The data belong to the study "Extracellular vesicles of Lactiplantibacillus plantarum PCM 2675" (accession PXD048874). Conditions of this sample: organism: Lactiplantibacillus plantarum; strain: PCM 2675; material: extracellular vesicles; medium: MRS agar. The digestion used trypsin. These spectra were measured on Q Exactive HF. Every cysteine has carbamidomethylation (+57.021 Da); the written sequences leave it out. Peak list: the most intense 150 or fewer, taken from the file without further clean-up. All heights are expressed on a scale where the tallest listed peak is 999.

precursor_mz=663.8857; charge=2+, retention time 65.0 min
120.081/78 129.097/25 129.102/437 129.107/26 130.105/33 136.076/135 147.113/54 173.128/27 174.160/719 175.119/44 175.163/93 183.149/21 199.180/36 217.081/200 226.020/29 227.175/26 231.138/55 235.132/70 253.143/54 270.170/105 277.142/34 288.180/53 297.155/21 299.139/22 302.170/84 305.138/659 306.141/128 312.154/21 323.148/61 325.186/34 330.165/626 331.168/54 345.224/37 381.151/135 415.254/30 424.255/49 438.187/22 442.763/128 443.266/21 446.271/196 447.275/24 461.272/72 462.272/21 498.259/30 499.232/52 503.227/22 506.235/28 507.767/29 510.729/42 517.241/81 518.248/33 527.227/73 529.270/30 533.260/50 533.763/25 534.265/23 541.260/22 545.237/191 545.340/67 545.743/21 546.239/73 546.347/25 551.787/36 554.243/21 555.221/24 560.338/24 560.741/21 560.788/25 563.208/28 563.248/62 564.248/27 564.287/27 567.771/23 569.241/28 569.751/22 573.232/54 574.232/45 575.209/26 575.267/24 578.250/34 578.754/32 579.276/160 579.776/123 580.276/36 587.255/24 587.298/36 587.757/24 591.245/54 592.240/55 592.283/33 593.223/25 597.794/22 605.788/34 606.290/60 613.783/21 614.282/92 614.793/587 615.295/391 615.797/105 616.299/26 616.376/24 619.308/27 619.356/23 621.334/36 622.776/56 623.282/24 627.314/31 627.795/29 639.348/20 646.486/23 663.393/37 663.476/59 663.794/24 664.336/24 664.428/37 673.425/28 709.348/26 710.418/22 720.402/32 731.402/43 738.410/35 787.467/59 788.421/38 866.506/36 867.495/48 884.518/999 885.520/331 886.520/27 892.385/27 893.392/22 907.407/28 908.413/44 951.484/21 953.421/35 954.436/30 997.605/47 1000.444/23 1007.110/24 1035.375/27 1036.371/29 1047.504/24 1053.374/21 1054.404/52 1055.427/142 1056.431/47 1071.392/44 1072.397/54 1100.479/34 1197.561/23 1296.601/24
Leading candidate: TDLIPNLVNTVK
Match probability: 99%
Mods: none
Formula: C59H103N15O19
Calculated monoisotopic mass: 1325.7555 Da
Neutral mass: 1325.757 Da
Identified fragments:
147.113 y1
461.272 y4
560.338 y5
673.425 y6
787.467 y7
884.518 y8
442.763 y8++
997.605 y9
217.081 b2
330.165 b3
866.506 b8
129.102 y1-H2O
867.495 y8-NH3
312.154 b3-H2O
302.170 a3
325.186 internal IPN
424.255 internal PNLV
639.348 internal PNLVNT
130.105 y1-H2O iso1
331.168 b3 iso1
443.266 y8++ iso1
462.272 y4 iso1
885.520 y8 iso1
886.520 y8 iso2